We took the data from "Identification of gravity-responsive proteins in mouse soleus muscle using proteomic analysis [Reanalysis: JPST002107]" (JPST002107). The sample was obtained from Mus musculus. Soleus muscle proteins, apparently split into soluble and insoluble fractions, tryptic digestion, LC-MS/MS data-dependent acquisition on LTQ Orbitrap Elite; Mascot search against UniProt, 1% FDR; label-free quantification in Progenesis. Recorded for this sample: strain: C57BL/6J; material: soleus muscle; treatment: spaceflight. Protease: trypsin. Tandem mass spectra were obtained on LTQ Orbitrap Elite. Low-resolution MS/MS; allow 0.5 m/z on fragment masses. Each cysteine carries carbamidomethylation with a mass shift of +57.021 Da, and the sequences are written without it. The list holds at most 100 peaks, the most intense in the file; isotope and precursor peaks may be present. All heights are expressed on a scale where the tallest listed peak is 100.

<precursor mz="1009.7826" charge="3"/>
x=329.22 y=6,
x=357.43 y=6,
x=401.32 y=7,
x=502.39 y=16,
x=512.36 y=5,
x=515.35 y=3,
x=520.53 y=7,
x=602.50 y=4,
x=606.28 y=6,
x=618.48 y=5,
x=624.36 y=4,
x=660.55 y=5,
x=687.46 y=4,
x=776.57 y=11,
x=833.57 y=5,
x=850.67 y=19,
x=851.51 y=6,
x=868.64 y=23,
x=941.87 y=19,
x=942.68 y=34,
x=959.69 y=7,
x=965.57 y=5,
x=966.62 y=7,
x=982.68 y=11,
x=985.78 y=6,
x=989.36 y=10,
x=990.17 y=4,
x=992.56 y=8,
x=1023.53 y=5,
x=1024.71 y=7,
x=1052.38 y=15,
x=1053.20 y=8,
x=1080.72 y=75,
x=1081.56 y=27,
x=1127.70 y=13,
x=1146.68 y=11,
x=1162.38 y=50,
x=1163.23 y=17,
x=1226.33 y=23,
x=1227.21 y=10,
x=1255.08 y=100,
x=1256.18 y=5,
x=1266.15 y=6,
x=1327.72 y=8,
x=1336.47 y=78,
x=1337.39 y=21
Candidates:
#1 SVAVYGQYGGYPCEGSAFETQSCKPER - 90%
Monoisotopic mass: 3026.3175 Da
Error: +2.8 ppm
Share of listed intensity explained: 53%
Bond coverage: 9 of 26
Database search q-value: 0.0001
Organism: Mus musculus
Neutral mass: 3026.326 Da
Residues the ladder does not order: S1-V4, Y11-Q21, S22-K24, P25-R27
Marked peaks:
ion	m/z
y23++	1336.47
y19++	1080.72
y20++	1162.38
y21++	1226.33
b8	868.64
b8-H2O	850.67
y16++ or y25-H2O+++	941.87
b5-H2O	502.39
y18++	1052.38
b11-H2O	1127.70
b10	982.68
y6	776.57
b5	520.53
y3	401.32
b4	357.43
y4-NH3	512.36
b10-NH3	965.57
y17++	1023.53
b7-H2O	687.46